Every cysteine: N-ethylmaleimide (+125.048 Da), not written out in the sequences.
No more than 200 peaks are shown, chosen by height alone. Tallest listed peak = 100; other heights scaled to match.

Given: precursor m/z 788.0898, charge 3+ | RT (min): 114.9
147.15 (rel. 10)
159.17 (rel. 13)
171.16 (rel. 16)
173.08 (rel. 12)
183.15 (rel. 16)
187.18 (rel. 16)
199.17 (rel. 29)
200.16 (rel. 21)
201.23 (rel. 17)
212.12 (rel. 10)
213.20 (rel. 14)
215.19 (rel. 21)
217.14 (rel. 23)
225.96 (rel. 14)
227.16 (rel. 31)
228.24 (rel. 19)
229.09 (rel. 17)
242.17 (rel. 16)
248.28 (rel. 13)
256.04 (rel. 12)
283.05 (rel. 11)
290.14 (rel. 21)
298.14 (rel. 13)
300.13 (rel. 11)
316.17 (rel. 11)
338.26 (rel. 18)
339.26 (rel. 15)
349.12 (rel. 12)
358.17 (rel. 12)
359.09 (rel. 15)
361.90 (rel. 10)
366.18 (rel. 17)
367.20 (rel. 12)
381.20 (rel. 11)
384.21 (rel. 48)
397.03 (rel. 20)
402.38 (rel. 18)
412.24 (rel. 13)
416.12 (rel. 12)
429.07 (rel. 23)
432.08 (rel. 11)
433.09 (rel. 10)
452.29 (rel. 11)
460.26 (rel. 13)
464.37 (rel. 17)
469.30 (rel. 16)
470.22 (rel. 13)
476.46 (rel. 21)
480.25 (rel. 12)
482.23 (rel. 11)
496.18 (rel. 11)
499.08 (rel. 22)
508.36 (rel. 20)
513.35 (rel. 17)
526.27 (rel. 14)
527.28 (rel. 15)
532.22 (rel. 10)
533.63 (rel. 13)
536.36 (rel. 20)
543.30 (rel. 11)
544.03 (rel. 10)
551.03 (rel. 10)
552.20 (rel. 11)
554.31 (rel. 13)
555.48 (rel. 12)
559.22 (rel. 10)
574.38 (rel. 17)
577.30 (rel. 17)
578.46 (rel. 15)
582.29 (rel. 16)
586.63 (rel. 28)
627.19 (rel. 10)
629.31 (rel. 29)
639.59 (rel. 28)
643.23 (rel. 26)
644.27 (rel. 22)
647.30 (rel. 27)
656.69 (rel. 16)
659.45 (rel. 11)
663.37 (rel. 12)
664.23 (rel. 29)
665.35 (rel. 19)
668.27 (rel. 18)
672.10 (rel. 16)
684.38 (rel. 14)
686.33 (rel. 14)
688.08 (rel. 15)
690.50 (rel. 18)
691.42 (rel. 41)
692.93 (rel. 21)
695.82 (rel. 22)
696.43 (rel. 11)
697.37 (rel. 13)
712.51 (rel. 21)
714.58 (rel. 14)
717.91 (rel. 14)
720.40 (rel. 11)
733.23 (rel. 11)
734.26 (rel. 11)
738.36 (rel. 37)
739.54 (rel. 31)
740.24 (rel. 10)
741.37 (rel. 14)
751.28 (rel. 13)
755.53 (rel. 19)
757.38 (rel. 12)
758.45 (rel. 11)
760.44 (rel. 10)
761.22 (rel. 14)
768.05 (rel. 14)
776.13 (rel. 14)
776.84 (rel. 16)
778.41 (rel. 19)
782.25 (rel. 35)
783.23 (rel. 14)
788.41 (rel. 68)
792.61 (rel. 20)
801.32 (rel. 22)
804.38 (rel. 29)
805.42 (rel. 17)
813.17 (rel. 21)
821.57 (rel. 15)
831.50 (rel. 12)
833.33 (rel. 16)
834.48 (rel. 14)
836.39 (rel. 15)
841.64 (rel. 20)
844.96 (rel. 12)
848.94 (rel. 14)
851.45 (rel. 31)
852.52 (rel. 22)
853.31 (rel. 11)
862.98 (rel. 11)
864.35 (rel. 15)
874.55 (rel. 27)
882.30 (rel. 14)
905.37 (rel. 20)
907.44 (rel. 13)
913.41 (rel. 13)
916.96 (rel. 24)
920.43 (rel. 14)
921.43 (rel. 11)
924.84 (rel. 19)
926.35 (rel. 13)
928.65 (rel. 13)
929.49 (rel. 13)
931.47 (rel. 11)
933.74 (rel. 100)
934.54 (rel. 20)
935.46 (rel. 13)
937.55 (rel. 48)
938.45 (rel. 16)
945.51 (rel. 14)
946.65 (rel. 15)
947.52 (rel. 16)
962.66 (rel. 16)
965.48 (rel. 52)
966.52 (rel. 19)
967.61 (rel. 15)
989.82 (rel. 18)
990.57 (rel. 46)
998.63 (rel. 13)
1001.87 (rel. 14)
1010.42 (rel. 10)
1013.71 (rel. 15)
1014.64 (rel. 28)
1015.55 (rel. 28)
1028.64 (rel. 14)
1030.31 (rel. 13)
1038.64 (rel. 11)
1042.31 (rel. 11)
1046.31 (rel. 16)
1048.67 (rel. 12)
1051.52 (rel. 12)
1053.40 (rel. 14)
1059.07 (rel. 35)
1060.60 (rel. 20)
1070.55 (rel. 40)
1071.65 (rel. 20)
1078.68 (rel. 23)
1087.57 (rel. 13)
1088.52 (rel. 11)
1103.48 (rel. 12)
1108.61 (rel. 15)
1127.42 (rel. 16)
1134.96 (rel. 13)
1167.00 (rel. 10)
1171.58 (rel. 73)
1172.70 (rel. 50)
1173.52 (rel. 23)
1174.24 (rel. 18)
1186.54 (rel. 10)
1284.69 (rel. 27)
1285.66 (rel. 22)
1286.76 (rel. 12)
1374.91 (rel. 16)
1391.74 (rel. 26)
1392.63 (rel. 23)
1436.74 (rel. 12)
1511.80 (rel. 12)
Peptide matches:
1) (+42.01)-FGHLGLAINLITYDDRFNLK	75%
What each peak is: 147.15 -> y1+; 242.17 -> y2-H2O+; 366.18 -> b3-H2O+; 384.21 -> b3+; 554.31 -> b5+; 720.40 -> b7-H2O+; 738.36 -> b7+; 782.25 -> p-H2O+++; 813.17 -> y13++; 851.45 -> b8+; 907.44 -> y7+; 933.74 -> y16++; 937.55 -> a9+; 947.52 -> b9-H2O+; 965.48 -> b9+; 966.52 -> b9+ M+1; 1059.07 -> y18++; 1070.55 -> y8+; 1071.65 -> y8+ M+1; 1108.61 -> b19++; 1171.58 -> y9+; 1172.70 -> y9+ M+1; 1284.69 -> y10+; 1285.66 -> y10+ M+1; 1511.80 -> y12+

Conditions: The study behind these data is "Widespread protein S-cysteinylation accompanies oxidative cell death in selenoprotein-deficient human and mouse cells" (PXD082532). The study covers Homo sapiens and Mus musculus. Experimental condition: extract: in-gel tryptic digest. Digestion enzyme: trypsin. Recorded with HCD fragmentation (instrument: Orbitrap Fusion Lumos). Expect fragment mass errors of up to 0.5 m/z.